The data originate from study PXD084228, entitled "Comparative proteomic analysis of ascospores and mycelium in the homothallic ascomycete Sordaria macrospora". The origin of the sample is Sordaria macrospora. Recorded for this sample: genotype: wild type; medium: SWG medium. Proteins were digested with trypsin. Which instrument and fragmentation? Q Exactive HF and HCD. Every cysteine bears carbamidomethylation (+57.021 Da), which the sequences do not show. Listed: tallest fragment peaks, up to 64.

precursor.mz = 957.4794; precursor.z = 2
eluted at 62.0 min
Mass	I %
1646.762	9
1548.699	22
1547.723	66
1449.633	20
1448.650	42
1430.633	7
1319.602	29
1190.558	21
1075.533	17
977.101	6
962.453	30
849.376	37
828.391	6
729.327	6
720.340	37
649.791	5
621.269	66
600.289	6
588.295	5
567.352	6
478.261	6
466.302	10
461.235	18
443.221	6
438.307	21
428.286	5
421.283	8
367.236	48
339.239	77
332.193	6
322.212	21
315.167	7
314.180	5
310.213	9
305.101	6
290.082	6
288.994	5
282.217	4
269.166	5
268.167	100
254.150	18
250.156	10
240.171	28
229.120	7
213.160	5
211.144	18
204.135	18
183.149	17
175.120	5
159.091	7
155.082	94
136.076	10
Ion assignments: 155.082 (b2+), 183.149 (int PL-CO), 204.135 (y2+), 211.144 (int PL), 213.160 (int LV), 229.120 (int VE), 240.171 (a3+), 250.156 (b3-H2O+), 268.167 (b3+), 290.082 (int CE), 310.213 (int PLV), 314.180 (y3-H2O+), 315.167 (y3-NH3+), 332.193 (y3+), 339.239 (a4+), 367.236 (b4+), 438.307 (a5+), 443.221 (y4-H2O+), 461.235 (y4+), 466.302 (b5+), 621.269 (y5+), 720.340 (y6+), 849.376 (y7+), 962.453 (y8+), 1075.533 (y9+), 1190.558 (y10+), 1319.602 (y11+), 1430.633 (y12-H2O+), 1448.650 (y12+), 1547.723 (y13+), 1646.762 (y14+)
Rank 1: GPLVVEEDLLEVCEQGK
Match confidence: almost certain, 99%
Modified residues: only the fixed ones; Molecular formula: C82H136N20O30S; Precursor error: -0.5 ppm; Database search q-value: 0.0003; Precursor neutral mass: 1912.944 Da; Order taken from the database: G1-P2, G16-K17